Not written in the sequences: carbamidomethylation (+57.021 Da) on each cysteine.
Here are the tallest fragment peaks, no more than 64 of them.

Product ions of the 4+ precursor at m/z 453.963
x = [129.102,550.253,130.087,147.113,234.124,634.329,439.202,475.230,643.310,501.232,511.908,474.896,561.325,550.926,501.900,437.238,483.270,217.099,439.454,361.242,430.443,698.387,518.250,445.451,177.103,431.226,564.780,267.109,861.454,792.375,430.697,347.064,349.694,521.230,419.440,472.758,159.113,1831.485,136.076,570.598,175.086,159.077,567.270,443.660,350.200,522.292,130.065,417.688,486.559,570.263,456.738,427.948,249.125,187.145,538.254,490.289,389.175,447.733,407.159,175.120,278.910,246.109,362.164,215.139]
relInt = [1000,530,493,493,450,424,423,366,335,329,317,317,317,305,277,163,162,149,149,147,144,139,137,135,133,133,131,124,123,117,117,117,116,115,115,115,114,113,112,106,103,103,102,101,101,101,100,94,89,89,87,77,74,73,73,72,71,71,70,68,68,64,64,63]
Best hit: [Acetyl]-NFSHGTHEYHAETIK
Estimated confidence: 99%
Mods: acetylation on the N-terminus; Molecular formula: C80H113N23O26; Explained intensity: 36%; Precursor neutral mass: 1811.823 Da
Peaks accounted for: y1-H2O (129.102); y1-NH3 (130.087); immonium Y (136.076); y1 (147.113); y6^2+ (349.694); y3 (361.242); y7^2+ (431.226); y12^3+ (474.896); y12^3+ M+1 (475.230); y4 (490.289); y5 (561.325); y11^2+ (643.310); y6 (698.387); y7 (861.454)

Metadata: The biological material was derived from Homo sapiens. The sample: run type: fraction series; strain: Hep3B; material: cells; health: hepatocellular carcinoma; method: Q Exactive, data-dependent LC-MS/MS; fraction: fraction 23. Fragmentation: HCD.